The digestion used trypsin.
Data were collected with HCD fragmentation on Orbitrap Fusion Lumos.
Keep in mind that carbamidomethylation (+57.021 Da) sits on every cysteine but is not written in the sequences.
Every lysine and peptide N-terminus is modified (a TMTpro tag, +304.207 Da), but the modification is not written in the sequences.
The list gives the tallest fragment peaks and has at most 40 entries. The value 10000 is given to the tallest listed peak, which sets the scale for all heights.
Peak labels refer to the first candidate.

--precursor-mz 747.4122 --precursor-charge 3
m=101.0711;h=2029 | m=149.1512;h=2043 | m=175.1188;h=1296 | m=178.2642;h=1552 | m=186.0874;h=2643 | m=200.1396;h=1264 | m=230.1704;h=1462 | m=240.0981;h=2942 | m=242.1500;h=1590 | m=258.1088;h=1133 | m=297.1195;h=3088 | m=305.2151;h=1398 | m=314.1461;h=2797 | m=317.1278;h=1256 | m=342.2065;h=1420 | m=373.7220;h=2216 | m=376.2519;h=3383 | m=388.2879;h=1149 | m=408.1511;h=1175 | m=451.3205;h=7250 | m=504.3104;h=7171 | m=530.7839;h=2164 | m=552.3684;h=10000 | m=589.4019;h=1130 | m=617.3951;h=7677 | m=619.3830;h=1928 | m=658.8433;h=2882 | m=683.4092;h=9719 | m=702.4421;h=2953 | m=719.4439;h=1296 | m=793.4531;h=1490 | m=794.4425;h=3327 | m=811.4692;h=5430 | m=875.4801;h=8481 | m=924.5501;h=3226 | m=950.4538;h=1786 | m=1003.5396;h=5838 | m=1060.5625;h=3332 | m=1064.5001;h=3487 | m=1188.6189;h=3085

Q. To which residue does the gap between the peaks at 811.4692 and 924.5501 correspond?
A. The match is leucine or isoleucine (L/I): gap 113.0809, residue mass 113.0841.

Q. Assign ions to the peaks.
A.
  101.0711 Q immonium
  186.0874 int QG
  240.0981 int EQ-18
  242.1500 int QL
  258.1088 int EQ
  305.2151 whole tag
  314.1461 int QGQ
  342.2065 y3^2
  376.2519 b1
  451.3205 y1
  504.3104 b2
  552.3684 y2
  589.4019 a3
  617.3951 b3
  683.4092 y3
  793.4531 y4-18
  794.4425 y4-17
  811.4692 y4
  875.4801 b5
  924.5501 y5
  1003.5396 b6
  1060.5625 b7
  1188.6189 b8

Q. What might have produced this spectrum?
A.
1. AQLEEQGQQLQMTK: near certain